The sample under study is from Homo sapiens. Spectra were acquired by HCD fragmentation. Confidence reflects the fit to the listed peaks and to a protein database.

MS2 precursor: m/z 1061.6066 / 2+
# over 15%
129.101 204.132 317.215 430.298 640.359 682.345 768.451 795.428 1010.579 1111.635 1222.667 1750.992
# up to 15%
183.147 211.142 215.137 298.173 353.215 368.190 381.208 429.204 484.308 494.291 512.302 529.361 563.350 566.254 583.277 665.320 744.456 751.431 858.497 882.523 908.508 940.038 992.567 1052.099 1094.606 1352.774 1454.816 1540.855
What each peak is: y2+ +GK at 204.132 | y3+ +L at 317.215 | y4+ +I at 430.298 | y5+ +V at 529.361 | y8+ +SGA at 744.456 | y9+ +N at 858.497 | y12+ +PGV at 1111.635 | y14+ +LQ at 1352.774 | y16+ +ST at 1540.855 | y18+ +PL at 1750.992 | y19++ +K at 940.038 | b8+ at 882.523 | b9+ +Q at 1010.579 | y1-H2O+ at 129.101 | y12-NH3+ at 1094.606 | y13-NH3+ at 1222.667 | b3-H2O+ at 353.215 | b5-H2O+ at 563.350 | b7-H2O+ at 751.431 | b9-H2O+ at 992.567 | a2+ at 215.137 | precursor-H2O++ at 1052.099 | int(PL-CO) at 183.147 | int(PL) at 211.142 | int(PLS) at 298.173 | int(PGVN) at 368.190 | int(PLSTL) at 512.302 | int(PLSTLQ) at 640.359
ID: ELKPLSTLQPGVNSGAVILGK selected as M+1
Conf.: 90%
Alternative assignments: none in contention
Elemental formula: C95H165N25O29 | Calculated monoisotopic mass: 2120.2205 Da | Share of listed intensity explained: 79% | Cleavages seen: 12 of 20 | Precursor neutral mass: 2121.199 Da (M+1 peak)